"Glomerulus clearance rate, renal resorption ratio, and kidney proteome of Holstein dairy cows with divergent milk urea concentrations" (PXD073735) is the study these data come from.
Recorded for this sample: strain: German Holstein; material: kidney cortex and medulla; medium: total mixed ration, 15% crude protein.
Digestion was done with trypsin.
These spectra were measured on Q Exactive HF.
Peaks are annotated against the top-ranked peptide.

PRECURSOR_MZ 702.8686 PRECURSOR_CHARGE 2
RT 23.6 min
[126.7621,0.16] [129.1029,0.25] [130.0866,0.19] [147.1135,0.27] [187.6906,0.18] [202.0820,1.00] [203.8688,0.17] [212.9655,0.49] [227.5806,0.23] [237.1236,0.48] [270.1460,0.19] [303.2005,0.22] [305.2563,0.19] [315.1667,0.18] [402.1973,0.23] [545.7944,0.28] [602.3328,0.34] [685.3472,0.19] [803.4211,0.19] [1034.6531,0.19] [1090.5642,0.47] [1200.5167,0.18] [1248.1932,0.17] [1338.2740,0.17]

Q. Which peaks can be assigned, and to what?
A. y1 (147.1135), y3 (303.2005), y7 (803.4211), y10 (1090.5642), y10^2 (545.7944), y11^2 (602.3328), b2 (202.0820), b3 (315.1667), b4 (402.1973), y1-H2O (129.1029), y1-NH3 (130.0866)

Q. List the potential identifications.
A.
#1 SNLSSLDKQEGVK, secure, 99%

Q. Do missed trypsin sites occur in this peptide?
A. 1; cleavage was missed after K8.

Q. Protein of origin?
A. Gamma-glutamylcyclotransferase (GGCT, Q32LE4), residues 89 to 101.

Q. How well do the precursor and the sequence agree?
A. Error -2.1 ppm vs. calculated m/z 702.8701.

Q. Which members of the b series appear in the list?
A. b2, b3 and b4.